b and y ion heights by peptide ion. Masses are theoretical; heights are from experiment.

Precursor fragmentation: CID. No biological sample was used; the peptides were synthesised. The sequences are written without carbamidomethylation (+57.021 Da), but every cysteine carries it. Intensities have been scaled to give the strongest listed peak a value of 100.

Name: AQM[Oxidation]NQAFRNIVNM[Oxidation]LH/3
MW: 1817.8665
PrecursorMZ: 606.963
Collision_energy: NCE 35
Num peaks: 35
200.103 4 b2
269.161 1 y2
315.157 1 y5^2+
347.138 3 b3
416.196 1 y3
428.721 1 y7^2+
461.181 3 b4
482.227 5 b8^2+
506.771 9 y8^2+
530.239 19 y4
539.248 15 b9^2+
580.306 16 y9^2+
589.240 21 b5
595.790 49 b10^2+
615.824 6 y10^2+
629.308 41 y5
645.325 8 b11^2+
660.277 3 b6
679.854 7 y11^2+
702.346 6 b12^2+
736.875 23 y12^2+
742.392 3 y6
775.864 3 b13^2+
807.345 2 b7
810.393 100 y13^2+
832.406 7 b14^2+
856.435 3 y7
874.422 2 y14^2+
963.447 1 b8
1012.536 1 y8
1077.489 1 b9
1159.604 1 y9
1190.573 1 b10
1230.641 1 y10
1289.642 1 b11

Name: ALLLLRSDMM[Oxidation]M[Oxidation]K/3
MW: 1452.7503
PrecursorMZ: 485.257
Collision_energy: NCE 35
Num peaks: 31
147.113 1 y1
147.578 1 y2^2+
185.128 50 b2
221.095 4 y3^2+
286.616 1 y4^2+
294.148 1 y2
298.213 27 b3
340.745 8 b6^2+
344.129 1 y5^2+
384.261 3 b7^2+
387.645 1 y6^2+
411.297 19 b4
441.184 2 y3
441.774 5 b8^2+
465.696 14 y7^2+
507.294 1 b9^2+
522.238 53 y8^2+
524.381 5 b5
572.224 6 y4
578.780 100 y9^2+
654.330 1 b11^2+
680.482 1 b6
687.251 1 y5
691.864 8 y11^2+
767.514 1 b7
774.283 8 y6
882.541 1 b8
930.384 1 y7
1013.581 1 b9
1043.468 1 y8
1160.617 1 b10

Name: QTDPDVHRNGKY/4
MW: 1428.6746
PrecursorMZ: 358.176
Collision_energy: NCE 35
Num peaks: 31
182.081 2 y1
184.102 1 y3^2+
213.119 7 y5^3+
230.114 2 b2
241.124 1 y4^2+
258.805 2 y6^3+
291.828 100 y7^3+
310.176 2 y2
317.154 1 b8^3+
319.174 3 y5^2+
330.170 2 y8^3+
345.140 11 b3
362.521 84 y9^3+
367.198 1 y3
374.176 1 b10^3+
387.704 7 y6^2+
400.863 25 y10^3+
416.874 5 b11^3+
434.546 3 y11^3+
437.238 6 y7^2+
442.193 1 b4
475.228 1 b8^2+
481.241 1 y4
494.752 7 y8^2+
543.278 4 y9^2+
557.220 6 b5
560.760 1 b10^2+
600.791 1 y10^2+
637.342 1 y5
656.289 1 b6
774.401 1 y6

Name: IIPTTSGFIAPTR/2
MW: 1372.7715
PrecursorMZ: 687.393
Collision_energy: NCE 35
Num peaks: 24
227.175 1 b2
276.167 1 y2
324.228 1 b3
373.219 5 y3
381.219 1 y7^2+
425.276 1 b4
444.257 5 y4
475.259 1 y9^2+
526.324 1 b5
557.341 2 y5
574.309 100 y11^2+
613.356 1 b6
670.377 1 b7
704.409 1 y6
761.430 2 y7
817.445 1 b8
848.462 1 y8
930.529 5 b9
949.510 1 y9
1001.567 4 b10
1050.558 1 y10
1098.619 1 b11
1147.611 9 y11
1199.667 1 b12

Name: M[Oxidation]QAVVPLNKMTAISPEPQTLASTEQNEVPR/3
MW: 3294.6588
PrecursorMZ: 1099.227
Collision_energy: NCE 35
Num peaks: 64
347.138 7 b3
371.240 7 y3
436.217 1 y7^2+
446.207 17 b4
499.279 1 b9^2+
500.283 5 y4
530.257 1 y9^2+
545.275 33 b5
564.799 1 b10^2+
614.326 9 y5
615.323 3 b11^2+
622.318 1 y11^2+
642.328 7 b6
650.841 5 b12^2+
707.383 5 b13^2+
742.384 15 y6
750.899 11 b14^2+
755.412 3 b7
785.397 59 y14^2+
799.426 2 b15^2+
849.918 1 y15^2+
863.947 4 b16^2+
869.455 26 b8
871.427 17 y7
898.445 95 y16^2+
912.473 2 b17^2+
941.961 100 y17^2+
972.474 16 y8
976.503 3 b18^2+
997.550 4 b9
998.503 17 y18^2+
1027.026 9 b19^2+
1034.021 6 y19^2+
1059.506 42 y9
1083.568 23 b20^2+
1084.545 8 y20^2+
1119.087 7 b21^2+
1128.590 4 b10
1130.544 38 y10
1213.127 3 b23^2+
1214.113 6 y22^2+
1229.638 6 b11
1243.628 10 y11
1300.675 8 b12
1327.676 1 y24^2+
1341.677 6 b25^2+
1344.675 13 y12
1413.759 49 b13
1425.737 49 y26^2+
1463.220 26 b27^2+
1472.734 1 y13
1475.271 3 y27^2+
1500.791 39 b14
1510.790 19 y28^2+
1512.755 66 b28^2+
1561.281 1 b29^2+
1569.787 27 y14
1597.844 1 b15
1698.829 4 y15
1726.887 19 b16
1795.882 24 y16
1882.914 18 y17
1951.998 1 b18
1995.998 1 y18

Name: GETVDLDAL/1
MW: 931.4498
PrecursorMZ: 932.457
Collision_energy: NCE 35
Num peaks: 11
288.119 1 b3
318.166 1 y3
387.187 3 b4
431.250 2 y4
502.214 6 b5
546.277 7 y5
615.298 17 b6
645.345 5 y6
730.325 29 b7
746.393 7 y7
801.362 100 b8

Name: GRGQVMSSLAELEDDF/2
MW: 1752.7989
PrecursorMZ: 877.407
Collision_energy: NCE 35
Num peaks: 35
271.151 1 b3
281.113 1 y2
396.140 2 y3
399.210 2 b4
402.195 1 b8^2+
458.737 1 b9^2+
494.256 1 b10^2+
498.278 4 b5
525.183 3 y4
558.777 2 b11^2+
615.319 3 b12^2+
629.319 10 b6
638.267 10 y5
679.840 6 b13^2+
716.351 7 b7
737.354 17 b14^2+
767.309 8 y6
794.867 100 b15^2+
803.383 11 b8
838.346 8 y7
848.896 5 y15^2+
916.467 16 b9
951.431 3 y8
987.504 18 b10
1038.463 8 y9
1116.547 23 b11
1125.495 4 y10
1229.631 19 b12
1256.535 3 y11
1355.604 1 y12
1358.673 8 b13
1473.700 2 b14
1483.662 1 y13
1540.684 1 y14
1588.727 1 b15

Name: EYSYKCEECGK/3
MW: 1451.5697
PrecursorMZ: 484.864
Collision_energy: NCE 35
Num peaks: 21
147.113 1 y1
182.586 1 y3^2+
204.134 1 y2
247.107 12 y4^2+
293.113 1 b2
311.629 2 y5^2+
336.155 1 b5^2+
364.165 10 y3
380.145 1 b3
391.644 8 y6^2+
455.691 100 y7^2+
480.692 1 b7^2+
493.208 25 y4
537.223 26 y8^2+
543.209 1 b4
545.213 1 b8^2+
580.739 67 y9^2+
622.250 14 y5
662.271 1 y10^2+
671.304 1 b5
782.281 1 y6